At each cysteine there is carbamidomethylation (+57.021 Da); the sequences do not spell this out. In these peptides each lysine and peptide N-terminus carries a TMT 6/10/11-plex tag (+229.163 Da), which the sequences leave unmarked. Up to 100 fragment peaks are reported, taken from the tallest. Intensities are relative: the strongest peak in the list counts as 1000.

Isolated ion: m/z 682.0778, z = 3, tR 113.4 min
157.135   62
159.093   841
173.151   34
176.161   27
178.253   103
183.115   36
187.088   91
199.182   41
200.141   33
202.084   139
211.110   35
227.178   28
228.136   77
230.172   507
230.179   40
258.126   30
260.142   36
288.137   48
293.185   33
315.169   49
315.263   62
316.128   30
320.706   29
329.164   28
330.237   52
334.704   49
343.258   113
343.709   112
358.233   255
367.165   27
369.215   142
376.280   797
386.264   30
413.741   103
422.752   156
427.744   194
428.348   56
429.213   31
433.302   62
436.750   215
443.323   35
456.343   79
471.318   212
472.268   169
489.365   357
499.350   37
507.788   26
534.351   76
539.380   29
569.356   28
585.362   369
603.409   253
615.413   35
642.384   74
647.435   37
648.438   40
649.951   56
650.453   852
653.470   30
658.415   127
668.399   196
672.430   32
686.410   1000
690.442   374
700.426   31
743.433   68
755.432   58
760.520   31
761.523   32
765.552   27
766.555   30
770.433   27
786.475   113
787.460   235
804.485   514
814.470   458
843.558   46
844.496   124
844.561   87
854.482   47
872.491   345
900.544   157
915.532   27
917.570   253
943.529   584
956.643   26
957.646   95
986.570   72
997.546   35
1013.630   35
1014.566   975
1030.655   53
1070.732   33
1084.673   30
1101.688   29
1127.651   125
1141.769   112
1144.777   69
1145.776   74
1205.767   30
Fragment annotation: 686.410 = b4+, 1014.566 = b7+, 159.093 = imm. W, 376.280 = y1+, 943.529 = b6+, 804.485 = y5+, 230.172 = cleaved tag, 690.442 = y4+, 585.362 = b3+, 489.365 = y2+, 872.491 = b5+, 358.233 = b1+, 603.409 = y3+, 917.570 = y6+, 787.460 = y12++, 471.318 = b2+, 668.399 = b4-H2O+, 900.544 = y6-NH3+, 202.084 = internal NS, 658.415 = a4+, 1127.651 = b8+, 844.496 = a5+, 786.475 = y5-H2O+, 228.136 = internal IN, 986.570 = a7+, 1030.655 = y7+, 330.237 = a1+, 315.169 = internal LNS, 288.137 = internal TW, 854.482 = b5-H2O+, 199.182 = internal IL-CO, 260.142 = internal TW-CO, 443.323 = a2+, 997.546 = b7-NH3+, 1013.630 = y7-NH3+, 200.141 = internal IN-CO, 672.430 = y4-H2O+, 429.213 = internal LNSN, 258.126 = internal WA, 1084.673 = y8-NH3+, 316.128 = internal NSN, 1101.688 = y8+, 329.164 = internal WAA, 227.178 = internal IL, 915.532 = a6+
Putative IDs: {"QINTWAAILNSNIK": "secure"}
Explained intensity: 67%; Bond coverage: 13 of 13; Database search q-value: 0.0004; Source protein: Oligopeptidase F (Dhaf_3050, B8G012); Protein's organism: Desulfitobacterium hafniense; Stretches of unproven order: none

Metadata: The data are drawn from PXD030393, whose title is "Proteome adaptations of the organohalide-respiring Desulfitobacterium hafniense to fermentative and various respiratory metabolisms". The specimen is from Desulfitobacterium hafniense DCB-2. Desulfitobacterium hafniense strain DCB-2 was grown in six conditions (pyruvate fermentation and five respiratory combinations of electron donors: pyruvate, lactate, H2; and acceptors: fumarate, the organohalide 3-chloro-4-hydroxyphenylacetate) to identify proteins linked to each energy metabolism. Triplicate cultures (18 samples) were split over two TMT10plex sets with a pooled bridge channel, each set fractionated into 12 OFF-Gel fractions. The sample: strain: DCB-2; material: cells; extract: OFF-Gel peptide fraction; fraction: 12. Digested with trypsin. Fragment spectra were generated by HCD and measured on Orbitrap Fusion Lumos.